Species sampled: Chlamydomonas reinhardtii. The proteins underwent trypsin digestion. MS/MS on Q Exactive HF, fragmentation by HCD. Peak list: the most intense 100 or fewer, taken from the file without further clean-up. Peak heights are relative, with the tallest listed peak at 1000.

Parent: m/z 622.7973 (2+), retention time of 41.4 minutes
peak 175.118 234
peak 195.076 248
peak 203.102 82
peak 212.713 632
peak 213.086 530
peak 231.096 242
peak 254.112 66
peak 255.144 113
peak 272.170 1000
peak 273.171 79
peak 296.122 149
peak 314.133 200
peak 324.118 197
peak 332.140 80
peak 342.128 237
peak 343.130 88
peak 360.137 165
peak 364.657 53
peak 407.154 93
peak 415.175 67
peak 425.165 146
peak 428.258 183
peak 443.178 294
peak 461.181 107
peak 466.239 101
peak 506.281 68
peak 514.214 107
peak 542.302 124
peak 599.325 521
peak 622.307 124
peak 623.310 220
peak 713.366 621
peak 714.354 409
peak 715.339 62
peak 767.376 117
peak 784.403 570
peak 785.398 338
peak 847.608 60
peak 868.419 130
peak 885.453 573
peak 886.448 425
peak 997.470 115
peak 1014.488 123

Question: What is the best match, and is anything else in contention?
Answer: (+42.01)-STETANGNGVPR
Posterior probability: 99%

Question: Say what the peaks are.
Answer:
| m/z | ion |
|---|---|
| 175.118 | y(1) |
| 272.170 | y(2) |
| 428.258 | y(4) |
| 542.302 | y(5) |
| 599.325 | y(6) |
| 713.366 | y(7) |
| 784.403 | y(8) |
| 885.453 | y(9) |
| 1014.488 | y(10) |
| 231.096 | b(2) |
| 360.137 | b(3) |
| 461.181 | b(4) |
| 255.144 | y(2)-17 |
| 767.376 | y(8)-17 |
| 868.419 | y(9)-17 |
| 997.470 | y(10)-17 |
| 213.086 | b(2)-18 |
| 342.128 | b(3)-18 |
| 443.178 | b(4)-18 |
| 514.214 | b(5)-18 |
| 203.102 | a(2) |
| 332.140 | a(3) |
| 273.171 | y(2) iso1 |
| 343.130 | b(3)-18 iso1 |

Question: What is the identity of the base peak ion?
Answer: m/z 272.170 represents y(2), namely the last 2 residues (PR), charge 1+.

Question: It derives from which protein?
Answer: Arginine deiminase (CHLRE_08g360350v5, A0A2K3DGF0), residues 2 to 13.